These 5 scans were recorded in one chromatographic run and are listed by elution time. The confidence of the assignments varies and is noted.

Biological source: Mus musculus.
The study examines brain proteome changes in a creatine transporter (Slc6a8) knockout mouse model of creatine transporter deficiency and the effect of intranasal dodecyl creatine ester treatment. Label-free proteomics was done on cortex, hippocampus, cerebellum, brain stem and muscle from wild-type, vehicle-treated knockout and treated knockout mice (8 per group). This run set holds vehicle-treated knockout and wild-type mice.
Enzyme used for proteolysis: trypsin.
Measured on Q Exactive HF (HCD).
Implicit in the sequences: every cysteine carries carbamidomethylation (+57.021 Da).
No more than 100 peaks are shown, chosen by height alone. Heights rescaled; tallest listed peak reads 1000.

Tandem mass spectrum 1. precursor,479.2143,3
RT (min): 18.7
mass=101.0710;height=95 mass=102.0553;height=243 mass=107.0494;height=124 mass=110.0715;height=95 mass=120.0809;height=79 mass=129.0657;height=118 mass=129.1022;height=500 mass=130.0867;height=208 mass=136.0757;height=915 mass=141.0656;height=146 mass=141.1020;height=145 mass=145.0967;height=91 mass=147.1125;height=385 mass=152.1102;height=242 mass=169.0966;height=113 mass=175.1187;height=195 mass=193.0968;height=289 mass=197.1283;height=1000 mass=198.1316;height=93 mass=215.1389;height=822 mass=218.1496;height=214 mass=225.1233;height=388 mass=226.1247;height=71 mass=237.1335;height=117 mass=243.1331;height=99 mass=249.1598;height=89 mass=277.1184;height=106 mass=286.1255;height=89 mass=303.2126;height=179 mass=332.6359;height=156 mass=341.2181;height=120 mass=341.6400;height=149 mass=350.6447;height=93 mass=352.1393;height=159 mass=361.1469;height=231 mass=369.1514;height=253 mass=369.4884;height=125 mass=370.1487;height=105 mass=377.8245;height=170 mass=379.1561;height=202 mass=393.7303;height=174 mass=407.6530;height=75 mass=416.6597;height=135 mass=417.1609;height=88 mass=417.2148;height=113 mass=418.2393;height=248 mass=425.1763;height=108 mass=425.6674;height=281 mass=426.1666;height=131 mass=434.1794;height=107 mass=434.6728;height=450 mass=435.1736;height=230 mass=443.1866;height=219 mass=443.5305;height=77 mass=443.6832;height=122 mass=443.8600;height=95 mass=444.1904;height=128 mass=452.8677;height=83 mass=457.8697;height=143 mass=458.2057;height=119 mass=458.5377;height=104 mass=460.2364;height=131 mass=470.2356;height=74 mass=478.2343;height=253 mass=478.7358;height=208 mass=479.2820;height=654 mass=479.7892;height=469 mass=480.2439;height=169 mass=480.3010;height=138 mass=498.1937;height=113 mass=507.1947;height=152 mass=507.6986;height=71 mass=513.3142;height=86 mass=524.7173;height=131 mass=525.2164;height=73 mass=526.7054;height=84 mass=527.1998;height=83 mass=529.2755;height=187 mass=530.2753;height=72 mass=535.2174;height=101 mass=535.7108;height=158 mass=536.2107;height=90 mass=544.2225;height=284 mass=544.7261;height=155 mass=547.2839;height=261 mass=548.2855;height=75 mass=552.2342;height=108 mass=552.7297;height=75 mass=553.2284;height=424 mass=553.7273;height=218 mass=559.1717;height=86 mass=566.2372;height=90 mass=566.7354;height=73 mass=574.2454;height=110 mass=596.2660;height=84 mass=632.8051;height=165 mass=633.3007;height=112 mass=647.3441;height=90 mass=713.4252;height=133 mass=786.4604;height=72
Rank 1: ELTYQTEEDRK and an aluminium ion in place of three protons (+23.958 Da), position not fixed by the fragments
Reliability: 90%
Competing matches: n/a
Fragment matches: 136.0757: imm(Y), 215.1389: a2, 129.1022: y1-H2O, 225.1233: b2-H2O, 147.1125: y1, 547.2839: y4, 418.2393: y3, 102.0553: a1, 152.1102: y2++, 130.0867: y1-NH3, 529.2755: y4-H2O, 303.2126: y2, 341.6400: y5-H2O++, 243.1331: b2, 101.0710: imm(Q), 350.6447: y5++, 548.2855: y4 isotope, 530.2753: y4-H2O isotope, 226.1247: b2-H2O isotope

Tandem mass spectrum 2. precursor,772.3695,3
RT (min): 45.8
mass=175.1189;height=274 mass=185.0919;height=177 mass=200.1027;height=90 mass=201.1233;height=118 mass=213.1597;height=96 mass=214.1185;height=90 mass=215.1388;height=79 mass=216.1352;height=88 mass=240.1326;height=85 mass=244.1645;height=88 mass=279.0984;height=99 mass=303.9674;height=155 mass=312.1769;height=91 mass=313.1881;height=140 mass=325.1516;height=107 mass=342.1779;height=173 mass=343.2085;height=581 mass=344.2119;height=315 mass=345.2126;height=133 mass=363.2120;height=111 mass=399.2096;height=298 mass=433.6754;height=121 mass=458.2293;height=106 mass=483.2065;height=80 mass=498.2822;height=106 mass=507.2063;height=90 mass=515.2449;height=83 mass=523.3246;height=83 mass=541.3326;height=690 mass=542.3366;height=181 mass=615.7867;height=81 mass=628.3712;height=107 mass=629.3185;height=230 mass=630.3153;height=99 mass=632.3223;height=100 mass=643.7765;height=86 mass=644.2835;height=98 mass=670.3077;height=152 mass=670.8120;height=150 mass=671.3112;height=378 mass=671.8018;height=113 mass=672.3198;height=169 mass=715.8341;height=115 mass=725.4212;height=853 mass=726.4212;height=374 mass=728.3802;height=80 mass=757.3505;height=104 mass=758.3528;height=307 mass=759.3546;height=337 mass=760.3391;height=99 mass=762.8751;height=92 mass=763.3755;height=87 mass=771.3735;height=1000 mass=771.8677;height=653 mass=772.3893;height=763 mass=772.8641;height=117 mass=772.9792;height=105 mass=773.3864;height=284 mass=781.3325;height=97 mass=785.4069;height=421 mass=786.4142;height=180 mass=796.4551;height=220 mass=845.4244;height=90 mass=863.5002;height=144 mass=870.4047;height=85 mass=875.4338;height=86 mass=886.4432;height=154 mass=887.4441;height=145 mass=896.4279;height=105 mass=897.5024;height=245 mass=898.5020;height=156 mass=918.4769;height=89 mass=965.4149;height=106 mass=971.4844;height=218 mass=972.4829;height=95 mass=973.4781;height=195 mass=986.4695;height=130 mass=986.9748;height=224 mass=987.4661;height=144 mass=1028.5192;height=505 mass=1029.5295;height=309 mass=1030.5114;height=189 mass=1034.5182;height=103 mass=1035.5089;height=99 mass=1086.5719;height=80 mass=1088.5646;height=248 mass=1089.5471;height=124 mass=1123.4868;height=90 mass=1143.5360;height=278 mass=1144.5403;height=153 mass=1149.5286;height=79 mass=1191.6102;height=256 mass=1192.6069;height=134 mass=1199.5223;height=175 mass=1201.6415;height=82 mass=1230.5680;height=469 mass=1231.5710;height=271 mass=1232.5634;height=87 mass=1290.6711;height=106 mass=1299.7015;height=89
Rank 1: TGPSPCSEHAVYMTAPSPPSIK isolated at M+1
Reliability: 99%
Competing matches: n/a
Fragment matches: 725.4212: y7, 541.3326: y5, 726.4212: y7 isotope, 1191.6102: y11, 897.5024: y9, 986.9748: y18++ isotope, 796.4551: y8, 542.3366: y5 isotope, 898.5020: y9 isotope, 1192.6069: y11 isotope, 986.4695: y18++, 363.2120: y7++, 325.1516: b4-H2O, 628.3712: y6, 1290.6711: y12, 644.2835: b12++ isotope, 1123.4868: b11, 643.7765: b12++, 523.3246: y5-H2O

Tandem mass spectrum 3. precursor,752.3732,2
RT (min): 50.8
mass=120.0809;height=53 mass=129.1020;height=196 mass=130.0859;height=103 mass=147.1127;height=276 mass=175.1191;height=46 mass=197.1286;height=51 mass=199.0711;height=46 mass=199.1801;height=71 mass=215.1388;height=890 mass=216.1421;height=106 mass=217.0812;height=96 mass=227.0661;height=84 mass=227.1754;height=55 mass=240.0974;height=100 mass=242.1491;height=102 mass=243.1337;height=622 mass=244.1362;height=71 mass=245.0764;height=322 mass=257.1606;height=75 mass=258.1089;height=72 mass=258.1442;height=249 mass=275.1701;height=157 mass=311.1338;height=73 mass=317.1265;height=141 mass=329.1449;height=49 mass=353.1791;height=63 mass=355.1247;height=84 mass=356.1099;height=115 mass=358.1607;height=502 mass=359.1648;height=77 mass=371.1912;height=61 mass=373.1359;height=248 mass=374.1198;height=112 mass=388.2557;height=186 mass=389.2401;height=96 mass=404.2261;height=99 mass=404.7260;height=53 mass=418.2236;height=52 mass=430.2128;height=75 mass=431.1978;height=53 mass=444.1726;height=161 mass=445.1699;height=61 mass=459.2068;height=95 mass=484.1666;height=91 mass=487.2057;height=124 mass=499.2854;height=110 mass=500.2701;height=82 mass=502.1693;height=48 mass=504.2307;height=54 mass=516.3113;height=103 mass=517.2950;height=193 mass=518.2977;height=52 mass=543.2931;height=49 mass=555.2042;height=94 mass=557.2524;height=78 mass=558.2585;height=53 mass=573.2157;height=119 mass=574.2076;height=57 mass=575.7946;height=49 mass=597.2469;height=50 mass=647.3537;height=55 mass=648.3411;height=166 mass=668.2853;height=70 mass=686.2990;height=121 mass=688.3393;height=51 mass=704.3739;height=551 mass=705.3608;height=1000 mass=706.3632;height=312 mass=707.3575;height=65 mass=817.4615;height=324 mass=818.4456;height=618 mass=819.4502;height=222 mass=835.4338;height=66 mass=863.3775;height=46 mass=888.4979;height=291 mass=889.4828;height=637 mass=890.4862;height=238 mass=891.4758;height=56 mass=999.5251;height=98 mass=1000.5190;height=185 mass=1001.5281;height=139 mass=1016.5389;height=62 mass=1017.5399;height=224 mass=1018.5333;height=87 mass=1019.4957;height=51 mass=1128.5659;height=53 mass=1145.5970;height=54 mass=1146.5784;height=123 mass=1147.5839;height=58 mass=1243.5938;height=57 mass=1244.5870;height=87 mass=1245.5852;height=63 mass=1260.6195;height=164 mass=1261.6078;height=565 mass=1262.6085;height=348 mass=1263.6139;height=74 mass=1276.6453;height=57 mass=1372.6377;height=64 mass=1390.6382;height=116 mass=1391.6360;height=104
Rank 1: IEDEQALGMQ[+0.9840]LQK
Reliability: 80%
Competing matches: IEDEQALGMQLQ[+0.9840]K (confidence 10%)
The doubt is over which residue is modified.
Fragment matches, assuming the first: 705.3608: y6, 215.1388: a2, 889.4828: y8, 243.1337: b2, 818.4456: y7, 1261.6078: y11, 358.1607: b3, 1262.6085: y11 isotope, 245.0764: int(ED), 706.3632: y6 isotope, 147.1127: y1, 258.1442: y2-NH3, 373.1359: int(DEQ), 890.4862: y8 isotope, 1017.5399: y9, 819.4502: y7 isotope, 129.1020: y1-H2O, 517.2950: y4, 388.2557: y3, 1000.5190: y9-NH3, 648.3411: y5, 444.1726: int(DEQA), 275.1701: y2, 1001.5281: y9-NH3 isotope, 487.2057: b4, 1146.5784: y10, 686.2990: b6, 1390.6382: y12, 356.1099: int(EDE-H2O), 374.1198: int(EDE), 499.2854: y4-H2O, 216.1421: a2 isotope, 1391.6360: y12 isotope, 130.0859: y1-NH3, 242.1491: int(LQ), 240.0974: int(EQ-H2O), 217.0812: int(ED-CO), 459.2068: a4, 1244.5870: y11-NH3, 227.0661: int(ED-H2O), 355.1247: int(DEQ-H2O), 500.2701: y4-NH3, 359.1648: b3 isotope, 257.1606: y2-H2O, 1263.6139: y11 2nd isotope, 311.1338: int(EQA-H2O), 258.1089: int(EQ), 244.1362: b2 isotope, 668.2853: b6-H2O, 1372.6377: y12-H2O, 353.1791: y6++, 1245.5852: y11-NH3 isotope, 371.1912: int(Q[+0.9840]LQ), 1147.5839: y10 isotope, 1243.5938: y11-H2O, 1128.5659: y10-H2O, 431.1978: int(LGMQ[+0.9840]), 518.2977: y4 isotope, 688.3393: y6-NH3, 597.2469: b5-H2O, 329.1449: int(EQA)

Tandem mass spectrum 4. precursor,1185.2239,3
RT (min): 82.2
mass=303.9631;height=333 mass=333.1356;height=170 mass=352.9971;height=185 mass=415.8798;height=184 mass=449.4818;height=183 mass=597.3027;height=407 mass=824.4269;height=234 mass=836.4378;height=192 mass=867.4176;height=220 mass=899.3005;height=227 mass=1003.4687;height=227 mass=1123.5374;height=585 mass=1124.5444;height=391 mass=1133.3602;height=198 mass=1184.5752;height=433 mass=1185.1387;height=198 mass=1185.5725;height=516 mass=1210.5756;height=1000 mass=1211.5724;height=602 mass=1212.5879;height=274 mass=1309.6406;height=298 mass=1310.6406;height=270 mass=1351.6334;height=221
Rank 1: FTSGLSAMVAEEGQEATFQCVVSPSDAGVTWYK isolated at M+1
Reliability: 60%
Competing matches: n/a
Fragment matches: 1210.5756: y11, 1211.5724: y11 isotope, 1123.5374: y10, 597.3027: y4, 1124.5444: y10 isotope, 1309.6406: y12, 1310.6406: y12 isotope, 824.4269: y7

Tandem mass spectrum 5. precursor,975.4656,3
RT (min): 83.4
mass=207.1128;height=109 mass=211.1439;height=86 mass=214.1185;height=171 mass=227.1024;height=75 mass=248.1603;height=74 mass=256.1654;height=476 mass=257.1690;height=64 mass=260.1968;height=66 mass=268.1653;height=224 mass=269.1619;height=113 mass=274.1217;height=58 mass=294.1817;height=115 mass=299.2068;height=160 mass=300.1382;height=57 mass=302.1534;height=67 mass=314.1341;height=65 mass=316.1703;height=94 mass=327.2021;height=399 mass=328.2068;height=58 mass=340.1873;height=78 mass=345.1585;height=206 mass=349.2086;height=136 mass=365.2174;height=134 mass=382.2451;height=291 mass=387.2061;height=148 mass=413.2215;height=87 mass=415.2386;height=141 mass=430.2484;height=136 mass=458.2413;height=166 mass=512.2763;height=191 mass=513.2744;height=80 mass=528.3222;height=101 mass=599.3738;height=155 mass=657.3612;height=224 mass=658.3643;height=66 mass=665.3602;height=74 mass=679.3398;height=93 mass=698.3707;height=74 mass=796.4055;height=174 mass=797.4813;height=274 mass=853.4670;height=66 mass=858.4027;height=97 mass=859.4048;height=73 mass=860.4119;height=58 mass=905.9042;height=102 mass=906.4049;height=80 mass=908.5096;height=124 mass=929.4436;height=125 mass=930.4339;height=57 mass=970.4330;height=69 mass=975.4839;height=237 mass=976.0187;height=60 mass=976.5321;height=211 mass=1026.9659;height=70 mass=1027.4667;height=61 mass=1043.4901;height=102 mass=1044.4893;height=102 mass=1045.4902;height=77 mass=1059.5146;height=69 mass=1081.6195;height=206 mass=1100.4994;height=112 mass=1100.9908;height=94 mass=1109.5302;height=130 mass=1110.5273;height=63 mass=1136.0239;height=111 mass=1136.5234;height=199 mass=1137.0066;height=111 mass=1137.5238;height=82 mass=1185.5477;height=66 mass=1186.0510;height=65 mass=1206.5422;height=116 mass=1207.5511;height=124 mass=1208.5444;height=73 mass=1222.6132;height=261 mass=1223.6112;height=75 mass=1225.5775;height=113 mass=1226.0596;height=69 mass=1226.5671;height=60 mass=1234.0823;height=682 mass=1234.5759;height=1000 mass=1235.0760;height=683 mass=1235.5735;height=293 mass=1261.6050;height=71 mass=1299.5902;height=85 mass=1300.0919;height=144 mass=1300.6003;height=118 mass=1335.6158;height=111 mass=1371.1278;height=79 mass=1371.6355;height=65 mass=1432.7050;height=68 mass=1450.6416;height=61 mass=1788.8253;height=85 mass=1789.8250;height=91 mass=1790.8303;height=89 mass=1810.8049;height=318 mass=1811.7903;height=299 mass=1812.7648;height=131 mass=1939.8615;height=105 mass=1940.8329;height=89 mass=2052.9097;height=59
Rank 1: LAAAMPVAFLEPELNEYNACSVYTTK with a sodium ion in place of a proton (+21.982 Da) (unlocalised)
Reliability: 90%
Competing matches: n/a
Fragment matches: 1234.5759: y21++ isotope, 1235.0760: y21++ 2nd isotope, 1234.0823: y21++, 256.1654: b3, 327.2021: b4, 1810.8049: y15, 1235.5735: y21++ 3rd isotope, 268.1653: int(PVA), 657.3612: int(PVAFLE), 345.1585: int(AAAM), 1136.5234: y19++ isotope, 512.2763: y4, 214.1185: int(AAA), 458.2413: b5, 299.2068: a4, 1300.0919: y22++ isotope, 349.2086: y3, 430.2484: a5, 929.4436: y8, 1207.5511: y10 isotope, 1300.6003: y22++ 2nd isotope, 1206.5422: y10, 1225.5775: y21-NH3++, 1100.4994: y18++, 1136.0239: y19++, 1939.8615: y16, 1043.4901: y9, 1044.4893: y9 isotope, 905.9042: y15++, 528.3222: int(PVAFL), 858.4027: y7, 1299.5902: y22++, 906.4049: y15++ isotope, 340.1873: int(LEP), 1045.4902: y9 2nd isotope, 248.1603: y2, 698.3707: y6, 859.4048: y7 isotope, 1208.5444: y10 2nd isotope, 1026.9659: y17++, 970.4330: y16++, 658.3643: int(PVAFLE) isotope, 1185.5477: y20++, 1186.0510: y20++ isotope, 257.1690: b3 isotope, 1027.4667: y17++ isotope, 2052.9097: y17, 328.2068: b4 isotope, 274.1217: int(AAM), 860.4119: y7 2nd isotope, 300.1382: int(AMP)